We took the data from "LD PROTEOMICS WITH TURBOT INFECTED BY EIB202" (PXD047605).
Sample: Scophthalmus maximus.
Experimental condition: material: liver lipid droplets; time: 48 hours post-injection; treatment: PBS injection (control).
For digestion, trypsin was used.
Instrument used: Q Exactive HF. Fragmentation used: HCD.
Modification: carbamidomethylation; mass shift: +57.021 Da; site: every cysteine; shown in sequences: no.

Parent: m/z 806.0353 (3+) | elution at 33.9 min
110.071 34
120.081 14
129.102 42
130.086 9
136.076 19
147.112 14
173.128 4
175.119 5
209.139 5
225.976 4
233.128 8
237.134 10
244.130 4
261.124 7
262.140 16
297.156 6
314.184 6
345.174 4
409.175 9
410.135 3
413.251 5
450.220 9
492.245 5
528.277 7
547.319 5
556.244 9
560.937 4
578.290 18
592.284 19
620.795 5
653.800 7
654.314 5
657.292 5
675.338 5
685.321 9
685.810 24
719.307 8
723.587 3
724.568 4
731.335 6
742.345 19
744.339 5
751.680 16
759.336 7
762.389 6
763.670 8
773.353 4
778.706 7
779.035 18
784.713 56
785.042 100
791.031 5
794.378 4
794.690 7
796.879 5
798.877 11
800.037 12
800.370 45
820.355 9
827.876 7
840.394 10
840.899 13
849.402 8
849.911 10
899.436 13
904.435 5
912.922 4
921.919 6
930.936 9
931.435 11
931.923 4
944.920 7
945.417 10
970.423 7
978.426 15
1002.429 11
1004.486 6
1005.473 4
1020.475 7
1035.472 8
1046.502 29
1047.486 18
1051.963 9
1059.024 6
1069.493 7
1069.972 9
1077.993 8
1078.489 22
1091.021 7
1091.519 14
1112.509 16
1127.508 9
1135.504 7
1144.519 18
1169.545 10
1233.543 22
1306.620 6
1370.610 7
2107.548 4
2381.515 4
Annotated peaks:
147.112: y1
262.140: y2
409.175: y3
556.244: y4
719.307: y5
820.355: y6
1047.486: y8
1233.543: y10
1370.610: y11
685.810: y11²⁺
759.336: y12²⁺
827.876: y13²⁺
944.920: y15²⁺
1002.429: y16²⁺
1051.963: y17²⁺
1144.519: y19²⁺
314.184: b3
413.251: b4
528.277: b5
675.338: b6
762.389: b7
899.436: b8
450.220: b8²⁺
1046.502: b9
592.284: b10²⁺
620.795: b11²⁺
685.321: b12²⁺
742.345: b13²⁺
798.877: b14²⁺
849.402: b15²⁺
930.936: b16²⁺
1004.486: b17²⁺
1077.993: b18²⁺
1135.504: b19²⁺
129.102: y1-H2O
130.086: y1-NH3
244.130: y2-H2O
345.174: y3-CH4SO
492.245: y4-CH4SO
1169.545: y10-CH4SO
912.922: y15-CH4SO²⁺
1112.509: y19-CH4SO²⁺
297.156: b3-NH3
840.394: b15-H2O²⁺
840.899: b15-NH3²⁺
921.919: b16-H2O²⁺
1069.493: b18-NH3²⁺
800.037: prec-H2O³⁺
800.370: prec-NH3³⁺
410.135: int(FM(+15.99)D)
110.071: immonium H
120.081: immonium F
136.076: immonium Y
849.911: b15²⁺ isotope
931.435: b16²⁺ isotope
945.417: y15²⁺ isotope
Proposed sequence: KGQVDFSHFHGENLTYFM(+15.99)DK (confidence 99%)
Mods: oxidation on M18
Formula: C109H154N28O33S
Monoisotopic mass: 2415.0954 Da
Mass error: -4.7 ppm
Share of listed intensity explained: 59%
Bonds covered: 18 of 19
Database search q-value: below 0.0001
Measured neutral mass: 2415.084 Da